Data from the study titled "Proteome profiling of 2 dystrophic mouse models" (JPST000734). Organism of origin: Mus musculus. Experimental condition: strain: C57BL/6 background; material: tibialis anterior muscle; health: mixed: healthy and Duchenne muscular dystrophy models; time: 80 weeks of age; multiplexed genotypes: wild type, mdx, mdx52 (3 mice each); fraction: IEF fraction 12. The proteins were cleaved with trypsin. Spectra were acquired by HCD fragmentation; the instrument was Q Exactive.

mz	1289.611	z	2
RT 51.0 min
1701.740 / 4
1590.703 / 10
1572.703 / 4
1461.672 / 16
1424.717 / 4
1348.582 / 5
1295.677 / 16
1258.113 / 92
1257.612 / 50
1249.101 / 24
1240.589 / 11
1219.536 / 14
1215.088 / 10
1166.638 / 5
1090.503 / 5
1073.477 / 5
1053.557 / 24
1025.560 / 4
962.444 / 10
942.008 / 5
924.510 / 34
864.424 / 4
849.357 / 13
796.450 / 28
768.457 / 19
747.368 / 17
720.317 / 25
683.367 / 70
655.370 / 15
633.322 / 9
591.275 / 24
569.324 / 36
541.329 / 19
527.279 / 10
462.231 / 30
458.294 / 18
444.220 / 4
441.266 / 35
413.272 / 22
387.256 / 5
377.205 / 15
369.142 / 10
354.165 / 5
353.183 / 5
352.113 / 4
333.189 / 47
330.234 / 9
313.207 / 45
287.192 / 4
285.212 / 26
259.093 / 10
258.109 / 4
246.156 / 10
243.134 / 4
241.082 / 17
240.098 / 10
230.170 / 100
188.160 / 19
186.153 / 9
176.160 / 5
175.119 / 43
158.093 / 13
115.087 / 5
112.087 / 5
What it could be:
#1 (tmt)-M(ox)QQNIQELEEQLEEEESAR, 99%
Modifications: a TMT 6/10/11-plex tag on the N-terminus and oxidation on M1
Formula: C102[13C]4H173N28[15N]O43S
Explained intensity: 70%
Bonds covered: 16 of 18
Protein: Myosin-9 (Myh9, Q8VDD5)
Protein's organism: Mus musculus
Observed mass: 2577.207 Da
Residues whose order the peaks leave open: I5-Q6
Ion assignments: 175.119 (y(1)+), 246.156 (y(2)+), 333.189 (y(3)+), 462.231 (y(4)+), 591.275 (y(5)+), 720.317 (y(6)+), 849.357 (y(7)+), 962.444 (y(8)+), 1090.503 (y(9)+), 1219.536 (y(10)+), 1348.582 (y(11)+), 1461.672 (y(12)+), 1590.703 (y(13)+), 377.205 (b(1)+), 633.322 (b(3)+), 747.368 (b(4)+), 158.093 (y(1)-NH3+), 444.220 (y(4)-H2O+), 1073.477 (y(9)-NH3+), 1572.703 (y(13)-H2O+), 1701.740 (y(14)-NH3+), 441.266 (b(2)-CH4SO+), 569.324 (b(3)-CH4SO+), 683.367 (b(4)-CH4SO+), 796.450 (b(5)-CH4SO+), 924.510 (b(6)-CH4SO+), 1053.557 (b(7)-CH4SO+), 1166.638 (b(8)-CH4SO+), 1295.677 (b(9)-CH4SO+), 1424.717 (b(10)-CH4SO+), 1257.612 (p-CH4SO++), 112.087 (Imm-R-NH3), 230.170 (intact tag), 1258.113 (p-CH4SO++ 13C)